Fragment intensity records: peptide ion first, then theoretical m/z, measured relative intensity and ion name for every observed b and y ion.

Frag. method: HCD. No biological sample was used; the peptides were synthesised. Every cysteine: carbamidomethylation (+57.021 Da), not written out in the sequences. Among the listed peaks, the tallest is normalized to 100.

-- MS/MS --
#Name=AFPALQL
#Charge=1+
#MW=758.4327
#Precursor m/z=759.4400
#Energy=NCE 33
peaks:
219.113|14 [b2]
260.160|30 [y2]
316.166|31 [b3]
373.245|13 [y3]
387.203|39 [b4]
500.287|25 [b5]
541.334|100 [y5]
628.345|7 [b6]
688.403|3 [y6]

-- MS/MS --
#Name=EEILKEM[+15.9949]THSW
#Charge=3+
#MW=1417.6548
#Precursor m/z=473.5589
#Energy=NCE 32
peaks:
205.097|45 [y1]
259.092|17 [b2]
292.129|57 [y2]
429.188|17 [y3]
467.708|91 [y7(2+)]
524.250|100 [y8(2+)]
530.236|13 [y4]
580.792|21 [y9(2+)]
607.790|3 [b10(2+)]
677.271|13 [y5]
806.314|47 [y6]
934.409|23 [y7]
1047.493|6 [y8]

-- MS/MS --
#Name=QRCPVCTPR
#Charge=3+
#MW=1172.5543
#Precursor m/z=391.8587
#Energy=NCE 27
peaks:
175.119|6 [y1]
223.102|7 [b3(2+)]
267.129|4 [y4(2+)]
271.629|3 [b4(2+)]
272.172|13 [y2]
285.167|3 [b2]
321.163|2 [b5(2+)]
365.189|2 [y6(2+)]
373.219|16 [y3]
445.198|35 [b3]
523.255|4 [y8(2+)]
533.250|100 [y4]
542.250|1 [b4]
632.318|5 [y5]
641.319|9 [b5]
729.371|2 [y6]